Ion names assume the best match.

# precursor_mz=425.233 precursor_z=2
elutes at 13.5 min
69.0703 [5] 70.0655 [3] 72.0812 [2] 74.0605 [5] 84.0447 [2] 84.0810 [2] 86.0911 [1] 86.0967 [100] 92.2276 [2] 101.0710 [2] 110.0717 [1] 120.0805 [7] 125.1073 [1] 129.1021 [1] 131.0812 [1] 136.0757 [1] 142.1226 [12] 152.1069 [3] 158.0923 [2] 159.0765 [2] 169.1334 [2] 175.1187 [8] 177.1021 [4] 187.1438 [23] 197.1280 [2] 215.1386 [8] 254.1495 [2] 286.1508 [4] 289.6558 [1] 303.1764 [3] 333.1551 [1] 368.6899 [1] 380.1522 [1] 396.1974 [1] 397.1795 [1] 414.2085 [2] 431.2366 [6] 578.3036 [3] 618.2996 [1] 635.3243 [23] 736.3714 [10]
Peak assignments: 175.12 is y1 +R, 303.18 is y2 +Q, 431.24 is y3 +Q, 578.30 is y4 +F, 289.66 is y4^2, 635.32 is y5 +G, 736.37 is y6 +T, 368.69 is y6^2, 215.14 is b2 +IT, 158.09 is y1-17, 286.15 is y2-17, 414.21 is y3-17, 618.30 is y5-17, 197.13 is b2-18, 254.15 is b3-18, 187.14 is a2, 131.08 is TG-28 internal, 159.08 is TG internal, 333.16 is GFQ internal, 74.06 is imm. T, 84.04 is imm. Q-17, 86.10 is imm. L/I, 101.07 is imm. Q, 120.08 is imm. F
Interpretation: ITGFQQR
Probability: 99%
Intensity explained: 84% | Bond coverage: 6 of 6 | From protein: Larval serum protein 1 alpha chain (Lsp1alpha, P11995) | Precursor neutral mass: 848.451 Da | Order not fixed by the main ion series: none

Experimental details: Organism: Drosophila melanogaster. Experimental condition: material: larval hemolymph; genotype: fat body Mgat2-V5-TurboID (Golgi-targeted); treatment: wing disc ablation. Protein digestion was performed with trypsin. Recorded with HCD fragmentation (instrument: Q Exactive).